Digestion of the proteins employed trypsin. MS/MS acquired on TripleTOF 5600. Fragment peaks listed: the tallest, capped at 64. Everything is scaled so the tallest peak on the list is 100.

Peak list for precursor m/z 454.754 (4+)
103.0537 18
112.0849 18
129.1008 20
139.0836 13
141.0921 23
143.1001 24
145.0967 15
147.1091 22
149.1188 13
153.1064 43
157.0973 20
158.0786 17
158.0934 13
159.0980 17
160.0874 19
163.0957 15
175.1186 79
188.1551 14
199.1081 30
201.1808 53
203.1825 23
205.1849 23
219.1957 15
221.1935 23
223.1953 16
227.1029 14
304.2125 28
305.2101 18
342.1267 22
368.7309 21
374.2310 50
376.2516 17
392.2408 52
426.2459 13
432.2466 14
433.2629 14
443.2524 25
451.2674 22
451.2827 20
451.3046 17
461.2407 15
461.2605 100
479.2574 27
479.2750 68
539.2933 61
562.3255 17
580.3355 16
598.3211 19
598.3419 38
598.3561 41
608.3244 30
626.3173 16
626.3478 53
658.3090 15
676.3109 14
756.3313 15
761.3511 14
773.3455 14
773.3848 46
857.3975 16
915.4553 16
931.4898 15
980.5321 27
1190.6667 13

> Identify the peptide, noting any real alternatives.
[iTRAQ8plex]-SSFLPEDEK[iTRAQ8plex]R
Confidence: 99%

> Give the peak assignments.
ion	m/z
imm(R-NH3)	112.0849
y1-NH3	158.0934
y1	175.1186
y2^2	304.2125
cleaved tag	305.2101
int. PED	342.1267
y3^2	368.7309
b1	392.2408
y4^2	426.2459
a2	451.2827
b2-H2O	461.2605
b2	479.2750
y6^2	539.2933
a3	598.3561
b3-H2O	608.3244
b3	626.3478
y5	980.5321
y7	1190.6667

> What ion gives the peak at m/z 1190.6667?
m/z 1190.6667 is assigned as y7, that is, the last 7 residues (LPEDEKR), charge 1+.

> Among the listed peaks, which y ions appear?
y1, y2, y3, y4, y5, y6 and y7.

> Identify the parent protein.
Adenosine deaminase (ADA, A0ABI7YI20), residues 332 to 341.

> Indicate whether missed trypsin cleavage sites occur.
The number of missed sites is 1: after K9.